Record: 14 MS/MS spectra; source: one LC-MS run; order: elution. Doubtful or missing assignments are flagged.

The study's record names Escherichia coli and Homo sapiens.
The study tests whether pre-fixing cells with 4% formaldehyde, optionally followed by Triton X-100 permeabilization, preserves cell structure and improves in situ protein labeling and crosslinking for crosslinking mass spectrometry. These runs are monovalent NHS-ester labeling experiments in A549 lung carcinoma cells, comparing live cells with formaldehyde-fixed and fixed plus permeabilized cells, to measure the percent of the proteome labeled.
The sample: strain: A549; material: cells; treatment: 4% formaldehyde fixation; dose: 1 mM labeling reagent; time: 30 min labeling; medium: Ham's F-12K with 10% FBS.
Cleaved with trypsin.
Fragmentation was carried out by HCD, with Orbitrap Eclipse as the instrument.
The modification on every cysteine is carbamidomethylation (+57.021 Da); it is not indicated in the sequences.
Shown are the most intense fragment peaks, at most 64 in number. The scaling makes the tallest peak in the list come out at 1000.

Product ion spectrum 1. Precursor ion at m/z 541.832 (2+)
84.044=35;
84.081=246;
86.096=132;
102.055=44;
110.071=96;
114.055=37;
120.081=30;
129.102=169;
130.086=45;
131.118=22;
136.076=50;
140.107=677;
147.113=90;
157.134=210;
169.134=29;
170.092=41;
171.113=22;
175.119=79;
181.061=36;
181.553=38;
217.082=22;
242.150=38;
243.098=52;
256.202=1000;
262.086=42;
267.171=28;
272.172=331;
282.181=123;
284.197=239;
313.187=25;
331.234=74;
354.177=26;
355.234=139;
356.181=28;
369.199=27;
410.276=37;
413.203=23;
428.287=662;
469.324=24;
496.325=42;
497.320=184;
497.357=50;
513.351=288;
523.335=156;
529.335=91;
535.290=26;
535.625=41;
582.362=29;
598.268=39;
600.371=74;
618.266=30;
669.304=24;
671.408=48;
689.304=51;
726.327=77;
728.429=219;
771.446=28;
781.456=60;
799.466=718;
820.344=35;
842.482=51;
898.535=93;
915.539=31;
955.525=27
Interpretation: K(prop)VAGAATPK(prop)K (prob. 90%)
Molecular formula: C49H87N13O14 | Backbone bonds with an ion: 9 of 9 | Source protein: Histone H1.3 (H1-3, P16402) | Protein positions: 141-150 | Taxon: Homo sapiens
Ion assignments: a2 256.202; y8 799.466; y3 428.287; immonium K-NH3 84.081; b2 284.197; y7 728.429; a1 157.134; y1-H2O 129.102; b3 355.234; int(PK(prop)) 282.181; y9 898.535; y4 529.335; y1 147.113; y5 600.371; y2 331.234; y8-H2O 781.456; y6 671.408; y1-NH3 130.086; b5++ 242.150; y3-H2O 410.276; y5-H2O 582.362; b2-NH3 267.171; int(VA) 171.113

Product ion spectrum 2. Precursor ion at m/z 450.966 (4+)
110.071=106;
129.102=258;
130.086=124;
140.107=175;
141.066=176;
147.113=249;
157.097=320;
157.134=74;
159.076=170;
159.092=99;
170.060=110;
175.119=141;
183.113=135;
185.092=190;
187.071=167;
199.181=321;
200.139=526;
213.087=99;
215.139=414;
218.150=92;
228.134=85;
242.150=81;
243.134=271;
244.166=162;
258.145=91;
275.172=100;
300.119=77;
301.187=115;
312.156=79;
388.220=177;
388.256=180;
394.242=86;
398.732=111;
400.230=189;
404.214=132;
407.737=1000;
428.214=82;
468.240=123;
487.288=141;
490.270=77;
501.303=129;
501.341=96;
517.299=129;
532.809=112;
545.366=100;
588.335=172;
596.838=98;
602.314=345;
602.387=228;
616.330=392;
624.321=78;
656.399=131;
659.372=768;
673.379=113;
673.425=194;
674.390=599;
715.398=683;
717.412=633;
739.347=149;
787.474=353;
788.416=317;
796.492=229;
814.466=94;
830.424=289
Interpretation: WATHGEPSPVN(deam)SHPQR (prob. 75%)
Ion assignments: y3 400.230; y6 739.347; y1 175.119; y8++ 468.240; immonium H 110.071; immonium W 159.092; y5 624.321

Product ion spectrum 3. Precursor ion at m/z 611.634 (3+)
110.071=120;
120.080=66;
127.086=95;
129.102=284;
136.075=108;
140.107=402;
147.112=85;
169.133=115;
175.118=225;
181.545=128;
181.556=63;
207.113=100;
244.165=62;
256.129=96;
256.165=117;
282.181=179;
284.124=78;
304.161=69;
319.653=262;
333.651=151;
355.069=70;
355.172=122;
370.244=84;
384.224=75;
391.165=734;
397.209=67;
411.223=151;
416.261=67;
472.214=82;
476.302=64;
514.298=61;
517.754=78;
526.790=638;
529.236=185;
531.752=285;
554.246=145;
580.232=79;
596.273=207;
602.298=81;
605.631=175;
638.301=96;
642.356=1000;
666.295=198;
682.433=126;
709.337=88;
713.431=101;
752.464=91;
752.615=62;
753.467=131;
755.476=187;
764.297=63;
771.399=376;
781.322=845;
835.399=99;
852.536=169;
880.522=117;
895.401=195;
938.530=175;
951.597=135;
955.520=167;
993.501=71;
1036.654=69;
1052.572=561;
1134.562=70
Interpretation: RGEEGHDPK(prop)EPEQLR (prob. 90%)
Molecular formula: C76H121N25O28 | Backbone bonds with an ion: 9 of 14 | Source protein: Heterogeneous nuclear ribonucleoprotein A3 (HNRNPA3, P51991) | Protein positions: 21-35 | Taxon: Homo sapiens
Ion assignments: y5 642.356; b7 781.322; b7++ 391.165; y8++ 526.790; y8 1052.572; y6 771.399; b9++ 531.752; y1 175.118; b10++ 596.273; b6 666.295; b5 529.236; int(PK(prop)) 282.181; precursor-H2O+++ 605.631; y7 955.520; int(PK(prop)E) 411.223; b6++ 333.651; immonium H 110.071; a6 638.301; b4 472.214; int(DPK(prop)) 397.209; y3 416.261; b7-NH3 764.297

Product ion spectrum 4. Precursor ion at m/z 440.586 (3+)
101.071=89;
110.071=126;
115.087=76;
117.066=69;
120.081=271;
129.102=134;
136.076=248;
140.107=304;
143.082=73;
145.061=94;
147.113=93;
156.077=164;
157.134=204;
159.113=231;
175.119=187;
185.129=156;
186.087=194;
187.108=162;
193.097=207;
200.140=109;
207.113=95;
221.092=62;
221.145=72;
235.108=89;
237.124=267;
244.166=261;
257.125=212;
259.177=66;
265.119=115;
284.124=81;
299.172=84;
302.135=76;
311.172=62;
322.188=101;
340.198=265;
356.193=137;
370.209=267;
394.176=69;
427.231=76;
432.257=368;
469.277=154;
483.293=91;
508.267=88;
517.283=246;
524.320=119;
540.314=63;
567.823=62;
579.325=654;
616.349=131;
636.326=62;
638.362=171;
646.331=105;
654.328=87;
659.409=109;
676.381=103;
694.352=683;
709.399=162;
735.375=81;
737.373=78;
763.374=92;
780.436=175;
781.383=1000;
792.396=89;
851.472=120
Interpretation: IAGQVAAANK(prop)K(prop)H (prob. 90%)
Molecular formula: C58H98N18O17 | Backbone bonds with an ion: 9 of 11 | Source protein: Small ribosomal subunit protein eS19 (RPS19, P39019) | Protein positions: 134-145 | Taxon: Homo sapiens
Ion assignments: b4 370.209; y2 340.198; int(AGQ) 257.125; a2 157.134; y6 780.436; y4 638.362; y1 156.077; y5 709.399; b2 185.129; b5 469.277; int(AGQV) 356.193; immonium H 110.071; y7 851.472; y3 524.320; y2-H2O 322.188; int(NK(prop)K(prop)) 483.293; immonium Q 101.071; int(QVA) 299.172; b6 540.314; y4-NH3++ 311.172

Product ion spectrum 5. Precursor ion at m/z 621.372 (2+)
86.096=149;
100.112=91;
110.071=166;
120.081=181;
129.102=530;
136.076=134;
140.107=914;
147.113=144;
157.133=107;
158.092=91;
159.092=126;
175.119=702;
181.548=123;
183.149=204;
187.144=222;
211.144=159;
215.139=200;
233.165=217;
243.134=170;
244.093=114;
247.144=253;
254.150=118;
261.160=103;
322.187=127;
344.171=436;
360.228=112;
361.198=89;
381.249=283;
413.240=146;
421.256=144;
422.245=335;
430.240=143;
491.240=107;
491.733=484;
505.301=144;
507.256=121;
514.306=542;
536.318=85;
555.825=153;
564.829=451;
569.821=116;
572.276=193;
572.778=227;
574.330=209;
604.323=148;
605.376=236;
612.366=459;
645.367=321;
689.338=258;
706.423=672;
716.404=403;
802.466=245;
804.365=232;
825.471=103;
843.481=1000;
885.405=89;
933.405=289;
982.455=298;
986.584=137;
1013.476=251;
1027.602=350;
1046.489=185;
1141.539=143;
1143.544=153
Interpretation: LTK(prop)HTK(prop)FVR (prob. 90%)
Molecular formula: C58H96N16O14 | Backbone bonds with an ion: 7 of 8 | Source protein: Large ribosomal subunit protein eL36 (RPL36, Q9Y3U8) | Protein positions: 33-41 | Taxon: Homo sapiens
Ion assignments: y6 843.481; y1 175.119; y5 706.423; y7++ 514.306; precursor-H2O++ 612.366; y8++ 564.829; y7 1027.602; y6++ 422.245; b3-H2O 381.249; int(FV) 247.144; y4 605.376; a2 187.144; b2 215.139; immonium F 120.081; immonium H 110.071; y8-H2O++ 555.825; immonium L/I 86.096; y6-H2O++ 413.240; y7-H2O++ 505.301; y3 421.256; int(K(prop)H) 322.187; y6-H2O 825.471; y1-NH3 158.092; b4 536.318

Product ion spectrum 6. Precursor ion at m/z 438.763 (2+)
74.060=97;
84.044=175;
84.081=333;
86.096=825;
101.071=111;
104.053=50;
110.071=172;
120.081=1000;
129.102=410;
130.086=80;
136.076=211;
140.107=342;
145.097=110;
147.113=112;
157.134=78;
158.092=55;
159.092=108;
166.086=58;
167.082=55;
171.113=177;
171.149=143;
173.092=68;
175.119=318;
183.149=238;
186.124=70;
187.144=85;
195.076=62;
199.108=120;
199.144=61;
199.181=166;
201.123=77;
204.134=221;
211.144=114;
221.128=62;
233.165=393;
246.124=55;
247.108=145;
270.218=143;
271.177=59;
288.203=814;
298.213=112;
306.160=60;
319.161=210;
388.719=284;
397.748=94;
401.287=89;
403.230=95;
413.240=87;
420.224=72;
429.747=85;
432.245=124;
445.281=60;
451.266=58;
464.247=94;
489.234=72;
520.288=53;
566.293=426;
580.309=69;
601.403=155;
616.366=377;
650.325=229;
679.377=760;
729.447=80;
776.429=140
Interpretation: FIK(prop)IDGK (prob. 35%); FLK(prop)IDGK (prob. 35%)
Leucine and isoleucine cannot be told apart here.
Ion assignments under the best match: immonium F 120.081; immonium L/I 86.096; y1-H2O 129.102; a2 233.165; y5 616.366; immonium K-NH3 84.081; y2 204.134; y3 319.161; y4 432.245; y1 147.113; int(K(prop)ID) 413.240; y1-NH3 130.086; y6 729.447; y2-H2O 186.124; b3 445.281; b4-NH3++ 271.177

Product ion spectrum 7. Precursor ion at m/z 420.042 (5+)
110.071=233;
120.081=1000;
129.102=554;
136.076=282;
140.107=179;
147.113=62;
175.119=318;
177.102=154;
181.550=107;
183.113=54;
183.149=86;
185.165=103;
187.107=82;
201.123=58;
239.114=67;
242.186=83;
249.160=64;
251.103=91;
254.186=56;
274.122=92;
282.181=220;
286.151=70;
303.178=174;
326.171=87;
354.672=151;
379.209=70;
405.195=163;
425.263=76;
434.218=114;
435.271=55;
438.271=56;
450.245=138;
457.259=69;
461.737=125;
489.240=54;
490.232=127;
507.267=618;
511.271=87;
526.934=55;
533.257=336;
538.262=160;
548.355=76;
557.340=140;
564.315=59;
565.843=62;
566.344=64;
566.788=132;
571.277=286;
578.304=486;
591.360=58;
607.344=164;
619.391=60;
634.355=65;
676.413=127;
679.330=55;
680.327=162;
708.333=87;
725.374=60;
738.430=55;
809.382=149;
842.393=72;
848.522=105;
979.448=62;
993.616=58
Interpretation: LKPK(prop)PIDVQVITHHMQR (prob. 75%); LK(prop)PKPIDVQVITHHMQR (prob. 15%)
Too few site-determining ions to place the modification firmly.
Source protein: Actin-related protein 3 (ACTR3, P61158) | Protein positions: 358-374 | Taxon: Homo sapiens
Ion assignments under the best match: y1 175.119; y4 571.277; immonium H 110.071; y2 303.178; int(PK(prop)PID) 607.344; y6++ 405.195; y5++ 354.672; y6 809.382; y9-NH3++ 566.788; y7++ 461.737; y3 434.218; b7 848.522; y8++ 511.271; int(PID) 326.171; y5 708.333; b2 242.186; y2-NH3 286.151

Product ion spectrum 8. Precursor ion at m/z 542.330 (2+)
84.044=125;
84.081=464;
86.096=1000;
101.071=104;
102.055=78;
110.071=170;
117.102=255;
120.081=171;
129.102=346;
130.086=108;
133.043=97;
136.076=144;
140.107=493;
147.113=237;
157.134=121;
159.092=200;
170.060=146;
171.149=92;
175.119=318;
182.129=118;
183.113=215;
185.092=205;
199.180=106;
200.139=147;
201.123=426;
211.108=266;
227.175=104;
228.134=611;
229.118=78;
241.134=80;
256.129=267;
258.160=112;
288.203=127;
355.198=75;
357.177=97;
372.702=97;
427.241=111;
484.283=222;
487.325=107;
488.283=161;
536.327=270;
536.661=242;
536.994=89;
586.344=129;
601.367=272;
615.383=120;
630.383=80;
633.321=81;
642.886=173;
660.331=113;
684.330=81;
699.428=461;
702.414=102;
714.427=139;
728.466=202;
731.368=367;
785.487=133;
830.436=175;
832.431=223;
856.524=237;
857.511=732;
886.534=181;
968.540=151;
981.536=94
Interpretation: LNAK(prop)LAELR (prob. 90%)
Molecular formula: C48H86N14O14 | Backbone bonds with an ion: 6 of 8 | Source protein: S-adenosylmethionine synthase isoform type-2 (MAT2A, P31153) | Protein positions: 160-168 | Taxon: Homo sapiens
Ion assignments: immonium L/I 86.096; b2 228.134; y1 175.119; y5 601.367; b2-NH3 211.108; y7 856.524; y4 488.283; a2 200.139; y6 785.487; y2 288.203; immonium E-H2O 84.044; immonium E 102.055

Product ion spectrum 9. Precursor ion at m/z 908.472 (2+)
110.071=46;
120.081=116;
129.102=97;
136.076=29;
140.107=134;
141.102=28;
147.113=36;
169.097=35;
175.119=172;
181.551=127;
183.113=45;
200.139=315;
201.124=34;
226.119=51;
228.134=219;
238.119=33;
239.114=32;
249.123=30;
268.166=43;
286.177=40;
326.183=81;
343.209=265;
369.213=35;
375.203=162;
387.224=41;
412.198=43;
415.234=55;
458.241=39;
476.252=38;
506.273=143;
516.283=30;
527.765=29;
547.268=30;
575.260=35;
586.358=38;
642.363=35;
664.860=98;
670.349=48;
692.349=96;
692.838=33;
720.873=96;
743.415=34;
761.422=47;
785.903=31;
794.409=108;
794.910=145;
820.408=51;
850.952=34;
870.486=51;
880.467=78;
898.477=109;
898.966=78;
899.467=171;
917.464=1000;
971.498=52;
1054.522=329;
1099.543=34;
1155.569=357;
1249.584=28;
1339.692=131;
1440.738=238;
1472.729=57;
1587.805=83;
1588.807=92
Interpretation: NLFTK(prop)THPQWYPAR with an M+1 precursor (prob. 90%)
Molecular formula: C86H123N23O21 | Backbone bonds with an ion: 12 of 13 | Source protein: Very-long-chain enoyl-CoA reductase (TECR, Q9NZ01) | Protein positions: 34-47 | Taxon: Homo sapiens
Ion assignments: y7 917.464; y9 1155.569; y8 1054.522; a2 200.139; y3 343.209; y11 1440.738; b2 228.134; y1 175.119; precursor-H2O++ 13C 899.467; b3 375.203; y12++ 13C 794.910; y4 506.273; y10 1339.692; immonium F 120.081; b7 898.477; y12++ 794.409; y5 692.349; y11++ 720.873; y12 13C 1588.807; y12 1587.805; y3-NH3 326.183; b7-H2O 880.467; precursor-H2O++ 898.966; b11 1472.729; int(PQ) 226.119; a7 870.486; y6 820.408; y10++ 670.349; b6 761.422; immonium H 110.071; int(TK(prop)-H2O) 268.166; int(PQW) 412.198; int(TK(prop)T) 387.224; int(TK(prop)) 286.177; b4-H2O 458.241; b4 476.252; int(PQWY) 575.260; b5-H2O 642.363; int(TK(prop)T-H2O) 369.213; int(PA) 169.097; b6-H2O 743.415; y13++ 850.952; int(TH) 239.114; int(FT) 249.123; immonium Y 136.076; y8++ 527.765; int(PA-CO) 141.102

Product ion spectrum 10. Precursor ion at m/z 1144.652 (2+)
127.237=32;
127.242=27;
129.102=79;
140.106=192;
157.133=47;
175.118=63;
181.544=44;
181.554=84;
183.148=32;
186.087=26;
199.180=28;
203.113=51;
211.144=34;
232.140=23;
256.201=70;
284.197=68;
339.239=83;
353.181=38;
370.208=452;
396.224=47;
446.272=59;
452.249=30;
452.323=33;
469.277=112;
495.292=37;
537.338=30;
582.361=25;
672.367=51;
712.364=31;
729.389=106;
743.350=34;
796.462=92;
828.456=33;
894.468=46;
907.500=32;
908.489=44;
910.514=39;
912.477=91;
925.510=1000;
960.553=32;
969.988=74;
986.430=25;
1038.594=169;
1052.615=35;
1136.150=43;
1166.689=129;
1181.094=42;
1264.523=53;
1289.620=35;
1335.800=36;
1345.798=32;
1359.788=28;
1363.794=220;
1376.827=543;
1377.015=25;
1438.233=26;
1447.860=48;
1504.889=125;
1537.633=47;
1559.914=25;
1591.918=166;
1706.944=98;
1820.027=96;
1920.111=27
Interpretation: GQK(prop)VLDSGAPIKIPVGPETLGR (prob. 90%)
Molecular formula: C102H174N28O31 | Backbone bonds with an ion: 17 of 21 | Source protein: ATP synthase F(1) complex subunit beta, mitochondrial (ATP5F1B, P06576) | Protein positions: 122-143 | Taxon: Homo sapiens
Ion assignments: y9 925.510; y13 1376.827; b3 370.208; b13 1363.794; y10 1038.594; y16 1591.918; y11 1166.689; y15 1504.889; b4 469.277; y7 729.389; y17 1706.944; y18 1820.027; y16++ 796.462; b9 912.477; int(PIK) 339.239; int(K(prop)V-CO) 256.201; int(K(prop)V) 284.197; y1 175.118; y4 446.272; y6 672.367; y14 1447.860; b9-H2O 894.468; y9-NH3 908.489; y18++ 910.514; b3-NH3 353.181; a13 1335.800; int(PI) 211.144; int(PIKI) 452.323; y8 828.456; y9-H2O 907.500; int(PI-CO) 183.148; y7-NH3 712.364; b4-NH3 452.249; y13-NH3 1359.788; b2 186.087; b5 582.361; b15 1559.914; y2 232.140

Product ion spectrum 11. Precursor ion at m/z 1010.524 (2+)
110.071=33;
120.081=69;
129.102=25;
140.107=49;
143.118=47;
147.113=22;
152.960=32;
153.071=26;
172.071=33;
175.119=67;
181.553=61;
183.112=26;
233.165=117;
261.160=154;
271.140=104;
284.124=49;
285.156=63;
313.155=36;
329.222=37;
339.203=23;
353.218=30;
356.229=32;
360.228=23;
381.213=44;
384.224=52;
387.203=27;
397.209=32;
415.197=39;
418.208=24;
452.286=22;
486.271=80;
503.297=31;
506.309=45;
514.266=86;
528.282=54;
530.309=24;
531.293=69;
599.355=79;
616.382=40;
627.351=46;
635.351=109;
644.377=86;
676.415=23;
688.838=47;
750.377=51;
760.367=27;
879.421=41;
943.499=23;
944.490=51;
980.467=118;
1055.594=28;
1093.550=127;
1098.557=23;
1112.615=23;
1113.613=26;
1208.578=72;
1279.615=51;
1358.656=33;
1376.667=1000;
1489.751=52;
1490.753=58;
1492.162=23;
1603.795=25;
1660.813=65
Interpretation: LFVGNLPADITEDEFK(prop)R (prob. 90%)
Molecular formula: C92H142N22O29 | Backbone bonds with an ion: 14 of 16 | Source protein: Splicing factor, proline- and glutamine-rich (SFPQ, P23246) | Protein positions: 299-315 | Taxon: Homo sapiens
Ion assignments: y11 1376.667; b2 261.160; y8 1093.550; y7 980.467; a2 233.165; y4 635.351; int(VGN) 271.140; b6 644.377; b5-NH3 514.266; y9 1208.578; immonium F 120.081; b5 531.293; y1 175.119; y14 1660.813; int(GNL) 285.156; y12 13C 1490.753; int(VGNL) 384.224; y12 1489.751; y5 750.377; y10 1279.615; int(PAD) 284.124; y11++ 688.838; b6-NH3 627.351; y3 506.309; y6 879.421; a6 616.382; y11-H2O 1358.656; int(GN) 172.071; int(LPAD) 397.209; a5 503.297; y13 1603.795; int(FVGN) 418.208; b3 360.228

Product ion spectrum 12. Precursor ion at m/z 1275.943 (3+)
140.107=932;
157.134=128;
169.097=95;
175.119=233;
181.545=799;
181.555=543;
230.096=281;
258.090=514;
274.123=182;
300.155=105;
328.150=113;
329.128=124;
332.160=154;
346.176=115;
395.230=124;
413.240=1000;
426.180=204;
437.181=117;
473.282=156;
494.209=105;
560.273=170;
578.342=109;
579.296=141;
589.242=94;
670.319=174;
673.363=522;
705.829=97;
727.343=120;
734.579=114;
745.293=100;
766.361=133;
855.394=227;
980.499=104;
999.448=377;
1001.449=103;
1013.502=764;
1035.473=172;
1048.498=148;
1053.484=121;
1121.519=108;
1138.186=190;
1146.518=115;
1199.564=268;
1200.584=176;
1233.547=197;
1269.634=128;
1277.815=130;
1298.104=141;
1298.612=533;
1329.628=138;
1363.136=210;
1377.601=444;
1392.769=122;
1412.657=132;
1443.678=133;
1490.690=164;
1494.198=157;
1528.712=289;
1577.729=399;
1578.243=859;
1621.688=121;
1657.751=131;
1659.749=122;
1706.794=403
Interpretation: LDK(prop)PCPAYVEPMTVVCHLEGSGQWPQDAEAVQR with an M+2 precursor (prob. 40%)
Ion assignments: b3 413.240; y28++ 13C 1578.243; y9 1013.502; y23++ 13C 1298.612; y6 673.363; y28++ 1577.729; y14 1528.712; y10 1199.564; y1 175.119; int(PCPA) 426.180; b5 670.319; int(PAYVE) 560.273; y4 473.282; int(PAY) 332.160; y23++ 1298.104; y15 1657.751; b3-H2O 395.230; int(CPA) 329.128; y13-H2O++ 727.343; int(LEG) 300.155; int(PCPAY) 589.242

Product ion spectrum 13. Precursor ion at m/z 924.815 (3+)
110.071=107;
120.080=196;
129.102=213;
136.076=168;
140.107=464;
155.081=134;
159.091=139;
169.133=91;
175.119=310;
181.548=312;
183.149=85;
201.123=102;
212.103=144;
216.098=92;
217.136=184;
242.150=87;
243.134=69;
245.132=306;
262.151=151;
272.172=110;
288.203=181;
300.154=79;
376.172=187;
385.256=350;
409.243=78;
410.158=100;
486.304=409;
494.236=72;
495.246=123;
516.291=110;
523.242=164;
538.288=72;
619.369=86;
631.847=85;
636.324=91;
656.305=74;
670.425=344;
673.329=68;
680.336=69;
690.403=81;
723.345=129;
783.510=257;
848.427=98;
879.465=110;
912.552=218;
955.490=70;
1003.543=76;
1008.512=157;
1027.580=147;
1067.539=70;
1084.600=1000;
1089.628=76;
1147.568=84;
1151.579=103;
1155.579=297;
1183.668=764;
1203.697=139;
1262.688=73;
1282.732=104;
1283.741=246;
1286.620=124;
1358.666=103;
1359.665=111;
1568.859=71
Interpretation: IMMFIGGPATQGPGMVVGDELK(prop)TPIR with an M+1 precursor (prob. 90%)
Molecular formula: C123H203N31O35S3 | Backbone bonds with an ion: 17 of 25 | Source protein: Protein transport protein Sec23A (SEC23A, Q15436) | Protein positions: 286-311 | Taxon: Homo sapiens
Ion assignments: y9 1084.600; y10 1183.668; y4 486.304; y3 385.256; y5 670.425; y1 175.119; b2 245.132; y6 783.510; y11 13C 1283.741; y7 912.552; immonium F 120.080; b3 376.172; a2 217.136; y2 288.203; b4 523.242; y8 1027.580; int(GGP) 212.103; int(GP) 155.081; a4 495.246; b14 13C 1359.665; y11 1282.732; b14 1358.666; int(MMF) 410.158; b5 636.324; b11 1147.568; int(EL) 243.134

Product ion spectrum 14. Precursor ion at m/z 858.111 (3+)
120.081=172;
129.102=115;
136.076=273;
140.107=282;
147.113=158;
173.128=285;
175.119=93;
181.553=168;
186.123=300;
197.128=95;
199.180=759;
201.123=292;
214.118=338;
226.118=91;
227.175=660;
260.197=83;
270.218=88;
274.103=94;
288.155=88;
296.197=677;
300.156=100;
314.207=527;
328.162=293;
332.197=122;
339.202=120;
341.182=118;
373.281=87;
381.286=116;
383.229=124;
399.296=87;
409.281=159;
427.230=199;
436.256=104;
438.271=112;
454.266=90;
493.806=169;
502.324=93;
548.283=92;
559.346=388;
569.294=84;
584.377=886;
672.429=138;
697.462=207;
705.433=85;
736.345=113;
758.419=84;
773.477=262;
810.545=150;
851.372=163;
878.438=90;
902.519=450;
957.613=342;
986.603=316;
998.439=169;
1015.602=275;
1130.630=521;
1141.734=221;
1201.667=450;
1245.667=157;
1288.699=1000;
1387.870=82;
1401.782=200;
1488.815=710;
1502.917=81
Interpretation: MQDTSVSFGYQLDLPKANLLFK(prop) with an M+1 precursor (prob. 30%)
Ion assignments: y4-NH3 559.346; y8 986.603; immonium Y 136.076; immonium F 120.081; y8++ 493.806; y2-H2O 332.197